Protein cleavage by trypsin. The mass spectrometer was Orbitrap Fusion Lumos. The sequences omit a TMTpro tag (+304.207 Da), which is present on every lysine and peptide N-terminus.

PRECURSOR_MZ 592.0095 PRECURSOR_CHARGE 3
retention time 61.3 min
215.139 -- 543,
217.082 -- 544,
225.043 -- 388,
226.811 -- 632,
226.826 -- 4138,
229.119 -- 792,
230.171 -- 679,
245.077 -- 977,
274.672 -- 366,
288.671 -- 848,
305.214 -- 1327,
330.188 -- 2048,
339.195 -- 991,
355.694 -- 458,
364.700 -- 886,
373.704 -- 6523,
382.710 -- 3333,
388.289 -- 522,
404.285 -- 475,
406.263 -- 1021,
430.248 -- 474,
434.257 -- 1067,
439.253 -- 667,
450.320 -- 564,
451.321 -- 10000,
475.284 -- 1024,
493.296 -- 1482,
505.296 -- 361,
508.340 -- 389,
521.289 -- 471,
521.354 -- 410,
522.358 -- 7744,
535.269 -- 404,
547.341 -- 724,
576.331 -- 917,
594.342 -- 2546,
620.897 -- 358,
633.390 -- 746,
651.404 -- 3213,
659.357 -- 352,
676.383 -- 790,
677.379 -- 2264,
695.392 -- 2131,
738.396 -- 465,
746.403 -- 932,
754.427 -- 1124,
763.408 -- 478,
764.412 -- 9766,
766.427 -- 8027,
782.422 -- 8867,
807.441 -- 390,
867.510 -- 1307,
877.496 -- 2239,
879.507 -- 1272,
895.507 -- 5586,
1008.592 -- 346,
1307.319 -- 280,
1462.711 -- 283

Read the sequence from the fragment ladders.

A neutral mass of 1773.007 Da follows from the precursor at m/z 592.0095 with charge 3+.

y series, read from the C-terminus, beginning at water plus a proton (19.018):
y1 451.321: +432.303 = K(+304.21)
y2 522.358: +71.037 = A
y3 651.404: +129.046 = E
y4 766.427: +115.023 = D
y5 879.507: +113.080 = L/I
MH+ exceeds the last y ion by 894.51, corresponding to residues left unassigned

b ladder as read from the N-terminus, with a proton (1.007) as the base:
b1 406.263: +405.256 = T with the terminal +304.21
b2 493.296: +87.033 = S
b3 594.342: +101.046 = T
b4 695.392: +101.050 = T
b5 782.422: +87.030 = S
b6 895.507: +113.085 = L/I
b7 1008.592: +113.085 = L/I

The peptide matched here is TSTTSLIDEAK; its mass is calculated as 1773.002 Da. The ladders do not distinguish L from I.

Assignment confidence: high, 99%
Peak identities:
217.08 internal DE-CO
229.12 internal ID
245.08 internal DE
305.21 cleaved tag
406.26 b1
451.32 y1
475.28 b2-H2O
493.30 b2
522.36 y2
576.33 b3-H2O
594.34 b3
633.39 y3-H2O
651.40 y3
677.38 b4-H2O
695.39 b4
754.43 a5
764.41 b5-H2O
766.43 y4
782.42 b5
867.51 a6
877.50 b6-H2O
879.51 y5
895.51 b6
1008.59 b7